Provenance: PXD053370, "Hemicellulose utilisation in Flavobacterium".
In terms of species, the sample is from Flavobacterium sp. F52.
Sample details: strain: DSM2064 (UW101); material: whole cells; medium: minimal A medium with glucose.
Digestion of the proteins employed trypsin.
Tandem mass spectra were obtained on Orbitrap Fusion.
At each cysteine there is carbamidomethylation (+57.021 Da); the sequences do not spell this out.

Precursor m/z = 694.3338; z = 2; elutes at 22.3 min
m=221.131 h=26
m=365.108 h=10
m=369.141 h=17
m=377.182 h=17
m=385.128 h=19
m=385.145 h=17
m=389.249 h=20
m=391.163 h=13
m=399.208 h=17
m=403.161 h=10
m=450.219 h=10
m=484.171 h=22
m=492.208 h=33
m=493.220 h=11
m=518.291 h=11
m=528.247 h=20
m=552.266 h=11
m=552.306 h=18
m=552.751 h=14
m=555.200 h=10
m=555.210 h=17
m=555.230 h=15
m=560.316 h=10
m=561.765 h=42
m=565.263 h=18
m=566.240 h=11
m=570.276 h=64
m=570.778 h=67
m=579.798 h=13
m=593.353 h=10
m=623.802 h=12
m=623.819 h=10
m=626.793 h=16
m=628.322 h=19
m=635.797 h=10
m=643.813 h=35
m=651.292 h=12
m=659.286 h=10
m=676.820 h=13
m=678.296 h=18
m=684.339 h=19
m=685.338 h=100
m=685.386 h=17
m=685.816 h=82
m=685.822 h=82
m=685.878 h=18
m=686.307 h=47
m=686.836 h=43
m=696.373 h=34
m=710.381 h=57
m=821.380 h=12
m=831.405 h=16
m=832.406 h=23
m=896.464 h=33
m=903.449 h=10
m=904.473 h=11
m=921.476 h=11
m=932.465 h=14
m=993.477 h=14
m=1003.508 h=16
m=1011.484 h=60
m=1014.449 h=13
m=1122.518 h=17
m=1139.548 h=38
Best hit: TFQDWSAYNKK
Confidence in the match: secure, 99%
Could also be: n/a
Monoisotopic mass: 1386.6568 Da
Ion assignments:
221.131  a2+
377.182  b3+
389.249  y3+
391.163  internal FQD
492.208  b4+
552.306  y4+
561.765  y9-NH3++
570.276  y9++
570.778  y9++ M+1
643.813  y10++
678.296  b5+
685.338  precursor-H2O++
685.822  precursor-NH3++
710.381  y6+
896.464  y7+
993.477  y8-H2O+
1011.484  y8+
1122.518  y9-NH3+
1139.548  y9+